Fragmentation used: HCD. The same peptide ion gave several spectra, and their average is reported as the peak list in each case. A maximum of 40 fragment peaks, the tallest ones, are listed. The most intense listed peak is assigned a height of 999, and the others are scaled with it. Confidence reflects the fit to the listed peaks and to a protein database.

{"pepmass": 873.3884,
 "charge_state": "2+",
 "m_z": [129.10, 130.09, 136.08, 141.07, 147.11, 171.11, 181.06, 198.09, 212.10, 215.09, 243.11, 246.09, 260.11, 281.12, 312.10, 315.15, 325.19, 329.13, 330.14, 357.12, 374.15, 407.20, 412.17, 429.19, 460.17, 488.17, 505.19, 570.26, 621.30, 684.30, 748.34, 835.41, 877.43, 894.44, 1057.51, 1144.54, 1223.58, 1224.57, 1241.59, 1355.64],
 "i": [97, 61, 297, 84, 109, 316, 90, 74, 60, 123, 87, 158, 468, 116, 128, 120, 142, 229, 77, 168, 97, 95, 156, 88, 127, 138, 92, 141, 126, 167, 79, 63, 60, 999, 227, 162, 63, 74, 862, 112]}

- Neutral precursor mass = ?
  The value is 1744.762 Da, the product of (m/z − 1.00728) and 2.

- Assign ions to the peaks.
  147.11 (y1) | 407.20 (y3) | 570.26 (y4) | 684.30 (y5) | 894.44 (y7) | 1057.51 (y8) | 1144.54 (y9) | 1241.59 (y10) | 621.30 (y10^2+) | 1355.64 (y11) | 260.11 (b3) | 505.19 (b5) | 129.10 (y1-H2O) | 130.09 (y1-NH3) | 1223.58 (y10-H2O) | 1224.57 (y10-NH3) | 488.17 (b5-NH3) | 212.10 (int. NP) | 246.09 (int. MN) | 325.19 (int. PLN) | 748.34 (int. PLNYME) | 136.08 (imm(Y))

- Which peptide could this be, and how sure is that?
  AGMMNPSYPLNYMEK
Assignment confidence: confident